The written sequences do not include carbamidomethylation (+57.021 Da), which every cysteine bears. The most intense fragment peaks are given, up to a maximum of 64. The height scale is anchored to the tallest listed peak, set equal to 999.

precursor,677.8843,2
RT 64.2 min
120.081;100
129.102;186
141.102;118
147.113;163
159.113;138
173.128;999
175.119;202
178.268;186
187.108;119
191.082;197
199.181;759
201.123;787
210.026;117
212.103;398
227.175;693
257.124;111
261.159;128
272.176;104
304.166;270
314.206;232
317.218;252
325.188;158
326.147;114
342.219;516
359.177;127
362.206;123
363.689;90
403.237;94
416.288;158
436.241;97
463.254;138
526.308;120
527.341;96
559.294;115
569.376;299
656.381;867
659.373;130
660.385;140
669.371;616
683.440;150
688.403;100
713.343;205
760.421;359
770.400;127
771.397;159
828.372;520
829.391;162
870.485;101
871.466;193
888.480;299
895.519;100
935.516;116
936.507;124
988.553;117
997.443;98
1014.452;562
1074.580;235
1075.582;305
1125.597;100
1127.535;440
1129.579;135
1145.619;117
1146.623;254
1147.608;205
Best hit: [Carbamyl]-FLVGPDGVPVRR
Chance of being right: 60%
Competing matches: -
Labelled peaks: 120.081 immonium F, 175.119 y1, 191.082 b1, 304.166 b2, 342.219 y6(2+), 403.237 b3, 526.308 y10(2+), 527.341 y4, 669.371 parent-NH3(2+), 683.440 y6, 895.519 y8, 935.516 y9-NH3

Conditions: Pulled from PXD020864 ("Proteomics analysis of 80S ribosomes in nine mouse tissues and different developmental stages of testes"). Sample species: Mus musculus. 80S monosomes isolated; proteins extracted in urea buffer, trypsin digested, desalted on tC18 Sep-Pak; nanoLC (Easy-nLC 1200, PepMap C18 trap and 25 cm analytical column) coupled to Orbitrap Fusion Lumos. Sample details: material: liver; time: adult; extract: 80S ribosome (monosome) proteins. Proteolysis was carried out with trypsin. Mass spectrometer Orbitrap Fusion Lumos, fragmentation HCD.